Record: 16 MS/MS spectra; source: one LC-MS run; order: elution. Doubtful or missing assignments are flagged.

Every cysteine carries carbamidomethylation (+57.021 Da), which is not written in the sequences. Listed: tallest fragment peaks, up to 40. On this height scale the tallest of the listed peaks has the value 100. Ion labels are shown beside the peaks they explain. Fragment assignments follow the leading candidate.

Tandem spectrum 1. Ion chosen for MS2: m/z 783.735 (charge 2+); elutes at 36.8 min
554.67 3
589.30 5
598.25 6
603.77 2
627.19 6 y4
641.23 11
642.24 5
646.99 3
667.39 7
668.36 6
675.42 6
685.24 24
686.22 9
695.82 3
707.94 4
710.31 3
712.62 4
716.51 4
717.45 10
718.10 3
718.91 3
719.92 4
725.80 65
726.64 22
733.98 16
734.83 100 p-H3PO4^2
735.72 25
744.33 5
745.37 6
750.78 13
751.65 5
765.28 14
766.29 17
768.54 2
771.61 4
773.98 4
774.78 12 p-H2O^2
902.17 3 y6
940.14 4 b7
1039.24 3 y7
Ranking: {"WSSS(ph)HCDCCCK": "85%", "WSS(ph)SHCDCCCK": "10%"}
Localization is not certain.
Explained intensity: 28% | Protein: BTB/POZ domain-containing protein KCTD16 (Kctd16, Q5DTY9) | Organism: Mus musculus | Neutral mass: 1565.455 Da

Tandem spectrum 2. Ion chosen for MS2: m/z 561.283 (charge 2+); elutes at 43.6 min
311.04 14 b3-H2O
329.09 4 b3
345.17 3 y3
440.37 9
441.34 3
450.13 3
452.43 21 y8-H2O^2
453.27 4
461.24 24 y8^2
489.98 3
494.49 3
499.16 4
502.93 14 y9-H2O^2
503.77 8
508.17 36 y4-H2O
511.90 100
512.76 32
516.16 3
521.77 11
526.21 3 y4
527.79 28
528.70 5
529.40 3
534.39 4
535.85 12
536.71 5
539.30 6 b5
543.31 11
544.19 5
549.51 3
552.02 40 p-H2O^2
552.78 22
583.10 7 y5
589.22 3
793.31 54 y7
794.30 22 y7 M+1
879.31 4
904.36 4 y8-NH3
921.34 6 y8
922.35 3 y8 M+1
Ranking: {"VTQPLGT(ph)PTK": "95%"}
Explained intensity: 47% | Neutral mass: 1120.551 Da

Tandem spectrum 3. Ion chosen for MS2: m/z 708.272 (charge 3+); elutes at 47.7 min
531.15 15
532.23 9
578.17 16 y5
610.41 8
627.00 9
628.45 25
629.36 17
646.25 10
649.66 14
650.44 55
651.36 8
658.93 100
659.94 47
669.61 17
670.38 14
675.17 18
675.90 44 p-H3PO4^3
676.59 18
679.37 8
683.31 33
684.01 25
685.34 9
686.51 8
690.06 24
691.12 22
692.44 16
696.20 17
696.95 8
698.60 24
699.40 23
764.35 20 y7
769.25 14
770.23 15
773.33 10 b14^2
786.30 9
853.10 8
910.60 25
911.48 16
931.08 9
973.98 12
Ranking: {"MLAESDDS(ph)GDEESVSQTDK": "30%", "MLAES(ph)DDSGDEESVSQTDK": "25%", "other": "45%"}
Localization is not certain.
Neutral mass: 2121.794 Da

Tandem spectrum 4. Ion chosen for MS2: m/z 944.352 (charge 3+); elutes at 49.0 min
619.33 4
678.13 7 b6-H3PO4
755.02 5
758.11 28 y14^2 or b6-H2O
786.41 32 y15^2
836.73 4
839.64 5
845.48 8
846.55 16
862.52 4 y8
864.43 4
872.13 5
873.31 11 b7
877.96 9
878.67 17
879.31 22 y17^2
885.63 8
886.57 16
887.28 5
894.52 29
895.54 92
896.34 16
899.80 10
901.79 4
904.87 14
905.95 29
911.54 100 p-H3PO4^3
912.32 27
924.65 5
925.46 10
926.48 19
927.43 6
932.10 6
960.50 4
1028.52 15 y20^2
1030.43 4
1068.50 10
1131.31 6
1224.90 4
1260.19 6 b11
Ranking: {"NS(ph)T(ph)PSEPDSGQGPPAEEEEGEEEAAK": "20%", "NST(ph)PS(ph)EPDSGQGPPAEEEEGEEEAAK": "20%", "NS(ph)TPS(ph)EPDSGQGPPAEEEEGEEEAAK": "10%", "other": "50%"}
Localization is not certain.
Neutral mass: 2830.034 Da

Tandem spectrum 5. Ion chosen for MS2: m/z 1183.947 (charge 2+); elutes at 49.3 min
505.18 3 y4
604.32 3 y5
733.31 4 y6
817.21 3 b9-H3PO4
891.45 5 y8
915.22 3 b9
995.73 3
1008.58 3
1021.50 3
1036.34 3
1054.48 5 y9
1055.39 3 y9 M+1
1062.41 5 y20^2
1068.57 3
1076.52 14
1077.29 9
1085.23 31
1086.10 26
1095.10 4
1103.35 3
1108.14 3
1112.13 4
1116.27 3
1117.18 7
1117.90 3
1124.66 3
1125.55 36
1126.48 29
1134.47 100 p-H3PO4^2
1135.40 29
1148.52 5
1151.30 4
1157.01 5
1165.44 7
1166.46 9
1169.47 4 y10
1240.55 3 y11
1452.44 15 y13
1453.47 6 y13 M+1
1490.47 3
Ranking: {"QDGSSS(ph)ASDPDADYSAEVNDEK": "25%", "QDGS(ph)SSASDPDADYSAEVNDEK": "25%", "QDGSSSAS(ph)DPDADYSAEVNDEK": "20%", "QDGSS(ph)SASDPDADYSAEVNDEK": "20%"}
Localization is not certain.
Protein: Ankyrin-2 (Ank2, Q8C8R3) | Organism: Mus musculus | Neutral mass: 2365.879 Da

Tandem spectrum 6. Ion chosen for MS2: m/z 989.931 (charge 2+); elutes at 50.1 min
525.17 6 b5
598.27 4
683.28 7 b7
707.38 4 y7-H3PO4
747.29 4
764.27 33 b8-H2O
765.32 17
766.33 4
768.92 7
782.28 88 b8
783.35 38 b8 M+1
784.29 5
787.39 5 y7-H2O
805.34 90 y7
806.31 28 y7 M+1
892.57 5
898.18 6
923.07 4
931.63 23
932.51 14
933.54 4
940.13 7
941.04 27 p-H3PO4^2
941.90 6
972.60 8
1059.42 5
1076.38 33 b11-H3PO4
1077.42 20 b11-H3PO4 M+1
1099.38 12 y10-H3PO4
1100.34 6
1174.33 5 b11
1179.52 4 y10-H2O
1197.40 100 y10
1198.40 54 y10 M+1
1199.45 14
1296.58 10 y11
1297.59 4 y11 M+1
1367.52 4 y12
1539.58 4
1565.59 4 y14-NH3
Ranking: {"SPPDQSAVPNT(ph)PPST(ph)PVK": "60%", "SPPDQSAVPNT(ph)PPS(ph)TPVK": "30%"}
Localization is not certain.
Protein: Alpha-adducin (Add1, Q9QYC0) | Organism: Mus musculus | Neutral mass: 1977.847 Da

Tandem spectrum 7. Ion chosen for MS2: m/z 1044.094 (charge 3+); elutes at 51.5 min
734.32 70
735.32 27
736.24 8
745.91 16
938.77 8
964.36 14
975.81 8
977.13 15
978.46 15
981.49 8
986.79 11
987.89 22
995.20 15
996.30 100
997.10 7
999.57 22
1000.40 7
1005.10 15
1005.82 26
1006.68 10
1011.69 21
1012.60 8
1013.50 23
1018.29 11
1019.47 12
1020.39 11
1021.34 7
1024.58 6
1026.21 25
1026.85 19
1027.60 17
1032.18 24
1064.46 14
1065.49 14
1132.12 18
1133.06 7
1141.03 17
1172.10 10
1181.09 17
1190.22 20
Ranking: none found
Neutral mass: 3129.260 Da

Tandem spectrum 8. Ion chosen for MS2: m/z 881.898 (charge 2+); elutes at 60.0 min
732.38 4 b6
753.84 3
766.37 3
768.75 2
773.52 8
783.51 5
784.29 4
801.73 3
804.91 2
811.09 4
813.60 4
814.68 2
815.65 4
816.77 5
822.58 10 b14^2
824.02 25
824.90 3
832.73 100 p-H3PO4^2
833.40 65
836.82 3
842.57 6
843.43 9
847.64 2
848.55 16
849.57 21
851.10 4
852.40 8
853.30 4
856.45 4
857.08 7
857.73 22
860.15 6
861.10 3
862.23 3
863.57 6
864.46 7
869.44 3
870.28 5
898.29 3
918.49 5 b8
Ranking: {"RLGELYSVGES(ph)DKET": "45%", "RLGELYS(ph)VGESDKET": "10%", "other": "45%"}
Localization is not certain.
Neutral mass: 1761.781 Da

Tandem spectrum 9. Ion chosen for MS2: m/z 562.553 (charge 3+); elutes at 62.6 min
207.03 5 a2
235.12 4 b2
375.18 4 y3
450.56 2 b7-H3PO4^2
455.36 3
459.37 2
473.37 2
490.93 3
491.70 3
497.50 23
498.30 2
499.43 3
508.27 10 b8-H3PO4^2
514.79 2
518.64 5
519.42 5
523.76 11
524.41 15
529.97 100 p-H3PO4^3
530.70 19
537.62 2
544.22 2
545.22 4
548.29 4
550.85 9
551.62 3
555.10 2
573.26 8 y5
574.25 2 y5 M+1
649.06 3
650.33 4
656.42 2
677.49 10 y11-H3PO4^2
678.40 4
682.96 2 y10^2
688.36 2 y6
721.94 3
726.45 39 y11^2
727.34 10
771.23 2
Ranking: {"SFSRS(ph)WS(ph)DPTPMK": "60%", "SFS(ph)RSWS(ph)DPTPMK": "20%", "SFS(ph)RS(ph)WSDPTPMK": "5%"}
Localization is not certain.
Protein: NMDA receptor synaptonuclear signaling and neuronal migration factor (Nsmf, Q99NF2) | Organism: Mus musculus | Neutral mass: 1684.637 Da

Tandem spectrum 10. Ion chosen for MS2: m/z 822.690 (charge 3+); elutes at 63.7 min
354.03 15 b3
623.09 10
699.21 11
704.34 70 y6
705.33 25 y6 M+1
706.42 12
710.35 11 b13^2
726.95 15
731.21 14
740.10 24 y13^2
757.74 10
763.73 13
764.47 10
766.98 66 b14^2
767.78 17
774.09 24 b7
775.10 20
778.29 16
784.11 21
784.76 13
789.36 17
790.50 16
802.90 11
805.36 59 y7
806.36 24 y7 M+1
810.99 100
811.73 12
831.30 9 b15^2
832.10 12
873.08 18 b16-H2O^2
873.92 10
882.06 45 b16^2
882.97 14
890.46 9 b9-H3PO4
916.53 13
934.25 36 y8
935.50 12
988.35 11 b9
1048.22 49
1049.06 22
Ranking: {"GDT(ph)PPPETITDTNLETPSDTER": "70%", "GDTPPPET(ph)ITDTNLETPSDTER": "5%", "GDTPPPETIT(ph)DTNLETPSDTER": "5%", "other": "20%"}
Localization is not certain.
Protein: Capping protein inhibiting regulator of actin like (Cracdl, E9Q3M9) | Organism: Mus musculus | Neutral mass: 2465.048 Da

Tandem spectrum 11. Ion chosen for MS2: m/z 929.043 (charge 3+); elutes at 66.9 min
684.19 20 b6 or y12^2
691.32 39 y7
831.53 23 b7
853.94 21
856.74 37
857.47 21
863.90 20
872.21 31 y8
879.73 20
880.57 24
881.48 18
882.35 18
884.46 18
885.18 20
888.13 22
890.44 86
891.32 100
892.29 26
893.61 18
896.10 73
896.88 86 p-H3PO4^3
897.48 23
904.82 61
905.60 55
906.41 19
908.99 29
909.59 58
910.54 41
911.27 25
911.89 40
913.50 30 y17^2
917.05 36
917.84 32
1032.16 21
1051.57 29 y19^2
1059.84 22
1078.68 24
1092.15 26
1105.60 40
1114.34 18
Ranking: {"QSQIQVFEDGADTTS(ph)PET(ph)PDSSASK": "25%", "QSQIQVFEDGADTT(ph)SPET(ph)PDSSASK": "5%", "QS(ph)QIQVFEDGADTTS(ph)PETPDSSASK": "5%", "QSQIQVFEDGADT(ph)TS(ph)PETPDSSASK": "5%", "other": "60%"}
Localization is not certain.
Neutral mass: 2784.107 Da

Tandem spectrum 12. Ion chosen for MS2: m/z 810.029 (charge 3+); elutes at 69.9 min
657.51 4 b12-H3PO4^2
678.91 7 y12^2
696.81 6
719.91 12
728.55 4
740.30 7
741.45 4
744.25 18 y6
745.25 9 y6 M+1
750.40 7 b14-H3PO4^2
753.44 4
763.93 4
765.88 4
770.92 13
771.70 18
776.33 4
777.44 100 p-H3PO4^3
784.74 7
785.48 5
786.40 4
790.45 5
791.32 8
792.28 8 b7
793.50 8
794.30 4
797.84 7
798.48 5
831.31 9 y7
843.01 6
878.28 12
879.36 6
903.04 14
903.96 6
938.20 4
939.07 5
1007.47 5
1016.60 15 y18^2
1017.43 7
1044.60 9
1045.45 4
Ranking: {"SKT(ph)PPSNLS(ph)PIEDASPTEELR": "40%", "S(ph)KTPPSNLS(ph)PIEDASPTEELR": "25%", "SKTPPS(ph)NLS(ph)PIEDASPTEELR": "10%", "other": "25%"}
Localization is not certain.
Neutral mass: 2427.065 Da

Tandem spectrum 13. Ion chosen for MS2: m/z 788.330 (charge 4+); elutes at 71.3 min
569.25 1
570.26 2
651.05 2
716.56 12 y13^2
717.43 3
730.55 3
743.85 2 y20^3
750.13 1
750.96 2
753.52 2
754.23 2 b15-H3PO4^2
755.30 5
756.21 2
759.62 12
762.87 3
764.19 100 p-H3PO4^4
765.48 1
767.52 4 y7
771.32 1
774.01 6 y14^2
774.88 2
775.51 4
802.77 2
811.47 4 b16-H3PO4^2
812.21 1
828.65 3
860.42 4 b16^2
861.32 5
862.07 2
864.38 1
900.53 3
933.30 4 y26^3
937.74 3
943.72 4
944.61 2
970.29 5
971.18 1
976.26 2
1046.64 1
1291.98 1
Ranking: {"SHETDGGS(ph)AHGDEEDDGPHFEPVVPLPDK": "55%", "S(ph)HETDGGSAHGDEEDDGPHFEPVVPLPDK": "25%", "SHET(ph)DGGSAHGDEEDDGPHFEPVVPLPDK": "10%"}
Localization is not certain.
Protein: E3 SUMO-protein ligase RanBP2 (Ranbp2, Q9ERU9) | Organism: Mus musculus | Neutral mass: 3149.291 Da

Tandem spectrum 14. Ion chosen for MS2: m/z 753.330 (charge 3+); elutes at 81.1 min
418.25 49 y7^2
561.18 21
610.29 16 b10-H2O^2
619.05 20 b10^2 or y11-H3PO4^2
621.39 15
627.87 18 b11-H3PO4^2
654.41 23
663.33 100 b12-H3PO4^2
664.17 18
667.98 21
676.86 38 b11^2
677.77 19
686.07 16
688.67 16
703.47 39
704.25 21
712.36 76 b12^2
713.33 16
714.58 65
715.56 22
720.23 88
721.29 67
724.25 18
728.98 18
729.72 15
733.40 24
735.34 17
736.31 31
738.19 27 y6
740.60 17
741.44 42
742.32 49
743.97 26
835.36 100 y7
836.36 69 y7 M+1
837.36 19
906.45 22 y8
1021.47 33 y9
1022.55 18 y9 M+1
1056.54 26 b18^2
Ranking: {"HYTVGSYDS(ph)FDAPSDYIIK": "40%", "HYTVGS(ph)YDSFDAPSDYIIK": "25%", "HYT(ph)VGSYDSFDAPSDYIIK": "10%", "HYTVGSY(ph)DSFDAPSDYIIK": "5%", "other": "20%"}
Localization is not certain.
Protein: SH3 and multiple ankyrin repeat domains protein 1 (Shank1, D3YZU5) | Organism: Mus musculus | Neutral mass: 2256.968 Da

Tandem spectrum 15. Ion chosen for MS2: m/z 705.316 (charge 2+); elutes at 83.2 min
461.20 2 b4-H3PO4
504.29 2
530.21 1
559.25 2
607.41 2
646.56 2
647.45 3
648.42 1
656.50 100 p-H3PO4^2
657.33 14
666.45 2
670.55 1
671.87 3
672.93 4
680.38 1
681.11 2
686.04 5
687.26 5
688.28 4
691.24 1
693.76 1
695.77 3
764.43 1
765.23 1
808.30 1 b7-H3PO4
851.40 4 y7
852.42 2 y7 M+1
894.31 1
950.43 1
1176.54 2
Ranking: {"YS(ph)EVSFLELDK": "99%"}
Explained intensity: 62% | Protein: Nuclear receptor-binding protein 2 (Nrbp2, Q91V36) | Organism: Mus musculus | Neutral mass: 1408.617 Da

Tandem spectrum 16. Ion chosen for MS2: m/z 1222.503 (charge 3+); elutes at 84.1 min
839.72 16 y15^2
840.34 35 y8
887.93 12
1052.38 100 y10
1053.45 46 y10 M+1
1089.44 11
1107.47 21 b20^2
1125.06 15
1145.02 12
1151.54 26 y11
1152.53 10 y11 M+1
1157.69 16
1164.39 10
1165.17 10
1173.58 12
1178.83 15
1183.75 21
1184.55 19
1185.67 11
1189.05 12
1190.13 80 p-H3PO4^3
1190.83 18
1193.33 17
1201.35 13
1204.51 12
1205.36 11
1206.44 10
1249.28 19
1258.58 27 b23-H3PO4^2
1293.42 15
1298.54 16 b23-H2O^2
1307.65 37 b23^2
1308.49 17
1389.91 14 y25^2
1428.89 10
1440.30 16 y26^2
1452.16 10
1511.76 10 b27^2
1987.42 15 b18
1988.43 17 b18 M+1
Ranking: {"TDPACLETGQDS(ph)EDDSGEPEDWVPDPVDADPVK": "40%", "TDPACLETGQDSEDDS(ph)GEPEDWVPDPVDADPVK": "30%", "TDPACLET(ph)GQDSEDDSGEPEDWVPDPVDADPVK": "10%", "T(ph)DPACLETGQDSEDDSGEPEDWVPDPVDADPVK": "5%"}
Localization is not certain.
Protein: Anaphase-promoting complex subunit 2 (Anapc2, Q8BZQ7) | Organism: Mus musculus | Neutral mass: 3664.487 Da

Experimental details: Source organism: Mus musculus. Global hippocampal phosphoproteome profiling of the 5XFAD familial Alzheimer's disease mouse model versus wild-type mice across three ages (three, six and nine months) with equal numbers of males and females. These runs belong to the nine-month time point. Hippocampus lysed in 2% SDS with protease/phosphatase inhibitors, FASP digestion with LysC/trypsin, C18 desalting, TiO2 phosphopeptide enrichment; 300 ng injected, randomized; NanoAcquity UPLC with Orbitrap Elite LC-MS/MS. Experimental condition: material: hippocampus; time: 9 months of age; extract: TiO2-enriched phosphopeptides. Enzyme: trypsin. Which instrument and fragmentation? LTQ Orbitrap Elite and CID. Low-resolution MS/MS; allow 0.5 m/z on fragment masses.